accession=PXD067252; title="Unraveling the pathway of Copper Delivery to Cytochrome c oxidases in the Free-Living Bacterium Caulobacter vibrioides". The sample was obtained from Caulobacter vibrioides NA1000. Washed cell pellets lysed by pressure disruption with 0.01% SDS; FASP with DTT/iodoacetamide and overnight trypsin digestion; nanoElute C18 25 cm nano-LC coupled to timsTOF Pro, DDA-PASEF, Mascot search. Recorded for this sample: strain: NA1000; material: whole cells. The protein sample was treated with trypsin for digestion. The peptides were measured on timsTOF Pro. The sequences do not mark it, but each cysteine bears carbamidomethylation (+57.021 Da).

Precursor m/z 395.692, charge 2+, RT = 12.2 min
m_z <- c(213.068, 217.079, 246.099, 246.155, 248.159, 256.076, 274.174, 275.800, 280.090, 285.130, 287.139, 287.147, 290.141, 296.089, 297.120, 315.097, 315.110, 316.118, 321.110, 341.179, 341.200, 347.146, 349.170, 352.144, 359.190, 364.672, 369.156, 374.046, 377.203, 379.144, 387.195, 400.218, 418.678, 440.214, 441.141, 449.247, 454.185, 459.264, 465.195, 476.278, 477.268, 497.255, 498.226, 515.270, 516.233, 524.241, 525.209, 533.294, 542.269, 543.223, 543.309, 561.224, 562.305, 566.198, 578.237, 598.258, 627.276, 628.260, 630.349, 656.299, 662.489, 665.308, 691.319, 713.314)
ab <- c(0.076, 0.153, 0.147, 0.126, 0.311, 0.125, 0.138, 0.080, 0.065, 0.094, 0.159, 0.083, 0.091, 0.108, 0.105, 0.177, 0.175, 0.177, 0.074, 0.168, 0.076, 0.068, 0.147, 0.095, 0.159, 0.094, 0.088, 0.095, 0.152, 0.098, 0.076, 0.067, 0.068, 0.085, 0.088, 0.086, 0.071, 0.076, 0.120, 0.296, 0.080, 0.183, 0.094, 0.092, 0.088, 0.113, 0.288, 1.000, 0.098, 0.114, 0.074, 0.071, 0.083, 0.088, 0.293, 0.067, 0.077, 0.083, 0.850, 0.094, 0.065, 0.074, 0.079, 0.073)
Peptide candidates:
#1 CPGVETK | 0.99
Molecular formula: C32H55N9O12S; Matched intensity: 37%; Bond coverage: 5 of 6; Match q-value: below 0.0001; Protein match: Ribosome maturation factor RimM (rimM, Q9A2B4); Organism: Caulobacter vibrioides; Observed mass: 789.369 Da; Residues whose order the peaks leave open: T6-K7
Explained peaks: 248.159 [y2]; 315.110 [b3]; 359.190 [y3-H2O]; 377.203 [y3]; 476.278 [y4]; 525.209 [b5-H2O]; 533.294 [y5]; 543.223 [b5]; 630.349 [y6]